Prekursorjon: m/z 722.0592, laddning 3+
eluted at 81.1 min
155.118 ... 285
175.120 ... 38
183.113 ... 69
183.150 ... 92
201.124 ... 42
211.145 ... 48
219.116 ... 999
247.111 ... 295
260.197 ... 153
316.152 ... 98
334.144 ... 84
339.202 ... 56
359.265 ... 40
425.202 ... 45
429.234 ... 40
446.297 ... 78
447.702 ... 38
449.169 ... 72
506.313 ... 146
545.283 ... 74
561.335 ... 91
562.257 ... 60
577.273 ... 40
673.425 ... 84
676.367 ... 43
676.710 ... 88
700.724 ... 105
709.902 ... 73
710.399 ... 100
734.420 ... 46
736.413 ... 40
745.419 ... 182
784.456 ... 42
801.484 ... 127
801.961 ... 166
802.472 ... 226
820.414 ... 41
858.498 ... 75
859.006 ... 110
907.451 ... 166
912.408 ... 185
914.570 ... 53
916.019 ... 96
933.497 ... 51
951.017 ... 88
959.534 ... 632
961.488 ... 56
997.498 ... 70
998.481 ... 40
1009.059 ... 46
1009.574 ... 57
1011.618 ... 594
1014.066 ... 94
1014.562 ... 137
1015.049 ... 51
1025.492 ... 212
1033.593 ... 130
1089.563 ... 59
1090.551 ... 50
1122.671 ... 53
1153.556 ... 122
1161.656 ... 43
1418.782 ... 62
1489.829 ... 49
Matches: no reliable match

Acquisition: Source organism: Bos taurus. The sample: strain: German Holstein; material: kidney cortex and medulla; medium: total mixed ration, 15% crude protein. Proteolysis was carried out with trypsin. Instrument | Q Exactive HF.